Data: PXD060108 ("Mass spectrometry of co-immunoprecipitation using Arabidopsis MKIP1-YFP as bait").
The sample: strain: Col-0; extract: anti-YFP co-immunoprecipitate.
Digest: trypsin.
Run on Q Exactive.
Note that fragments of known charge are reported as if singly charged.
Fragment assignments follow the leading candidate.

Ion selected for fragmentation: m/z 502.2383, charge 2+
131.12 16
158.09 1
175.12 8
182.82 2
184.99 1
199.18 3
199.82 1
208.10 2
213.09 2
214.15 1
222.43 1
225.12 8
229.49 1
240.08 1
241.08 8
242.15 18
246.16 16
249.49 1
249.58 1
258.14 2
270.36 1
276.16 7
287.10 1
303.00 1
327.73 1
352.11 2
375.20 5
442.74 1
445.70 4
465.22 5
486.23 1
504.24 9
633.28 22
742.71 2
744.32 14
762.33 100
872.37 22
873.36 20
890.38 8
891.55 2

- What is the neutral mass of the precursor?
  With 1.00728 as the proton mass, (m/z − 1.00728) × 2 = 1002.462 Da.

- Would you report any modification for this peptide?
  Modifications to report: none.

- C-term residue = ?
  Arginine [R].

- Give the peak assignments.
  175.12	y1
246.16	y2
375.20	y3
504.24	y4
633.28	y5
762.33	y6
890.38	y7
445.70	y7²⁺
242.15	b2
158.09	y1-NH3
486.23	y4-H2O
744.32	y6-H2O
872.37	y7-H2O
873.36	y7-NH3
225.12	b2-NH3
214.15	a2

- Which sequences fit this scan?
  1. LQEEEEAR (almost certain, 99%)

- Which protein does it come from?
  Eukaryotic translation initiation factor 3 subunit A (TIF3A1, Q9LD55), residues 807 to 814; it is shared, with other genes numbering 3.

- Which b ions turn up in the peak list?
  b2.

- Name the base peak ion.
  The peak at m/z 762.33 is the ion y6, which here means the last 6 residues (EEEEAR), charge 1+.